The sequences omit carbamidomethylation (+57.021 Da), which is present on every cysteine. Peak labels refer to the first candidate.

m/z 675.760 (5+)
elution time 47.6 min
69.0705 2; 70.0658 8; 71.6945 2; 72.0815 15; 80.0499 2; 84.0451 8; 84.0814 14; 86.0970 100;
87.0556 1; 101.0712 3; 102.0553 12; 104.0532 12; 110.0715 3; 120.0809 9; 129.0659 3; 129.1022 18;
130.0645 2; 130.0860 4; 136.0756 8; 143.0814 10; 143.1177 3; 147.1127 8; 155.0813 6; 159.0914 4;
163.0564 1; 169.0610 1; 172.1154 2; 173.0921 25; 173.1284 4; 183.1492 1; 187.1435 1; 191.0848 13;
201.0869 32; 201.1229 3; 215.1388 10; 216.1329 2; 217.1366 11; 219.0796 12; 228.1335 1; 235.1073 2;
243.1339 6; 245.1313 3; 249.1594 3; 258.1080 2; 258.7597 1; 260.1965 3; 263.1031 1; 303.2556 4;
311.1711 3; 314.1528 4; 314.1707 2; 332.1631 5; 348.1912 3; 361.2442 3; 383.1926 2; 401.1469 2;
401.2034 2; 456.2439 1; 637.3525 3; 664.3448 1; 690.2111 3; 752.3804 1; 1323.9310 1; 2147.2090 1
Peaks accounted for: 147.1127 (y1); 260.1965 (y2); 361.2442 (y3); 637.3525 (y5); 752.3804 (y6); 201.0869 (b2); 314.1707 (b3); 401.2034 (b4); 129.1022 (y1-H2O); 130.0860 (y1-NH3); 383.1926 (b4-H2O); 173.0921 (a2); 101.0712 (internal GA-CO); 129.0659 (internal GA); 173.1284 (internal IS-CO); 187.1435 (internal TL-CO); 191.0848 (internal SM-CO); 201.1229 (internal IS); 215.1388 (internal TL); 216.1329 (internal SK); 217.1366 (internal ML-CO); 219.0796 (internal SM); 228.1335 (internal GAV); 235.1073 (internal AY); 243.1339 (internal EI); 245.1313 (internal ML); 258.1080 (internal EGA); 263.1031 (internal DF); 314.1528 (internal ISM-H2O); 332.1631 (internal ISM); 348.1912 (internal IAY); 72.0815 (Imm-V); 84.0451 (Imm-E-H2O); 84.0814 (Imm-K-NH3); 86.0970 (Imm-L/I); 102.0553 (Imm-E); 104.0532 (Imm-M); 120.0809 (Imm-F); 136.0756 (Imm-Y)
Putative peptide: AEISMLEGAVLDIRYGVSRIAYSKDFETLK
How sure: fairly high, 90%
Molecular formula: C151H244N38O47S
Calculated monoisotopic mass: 3373.7592 Da
Share of listed intensity explained: 84%
Protein: Glutathione S-transferase class-mu 26 kDa isozyme (P08515)
Taxon: Schistosoma japonicum

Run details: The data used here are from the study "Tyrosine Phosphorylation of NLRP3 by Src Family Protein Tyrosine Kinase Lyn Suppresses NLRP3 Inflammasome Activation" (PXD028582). The material is from Mus musculus. Enzyme: trypsin. The spectra were recorded on Q Exactive HF.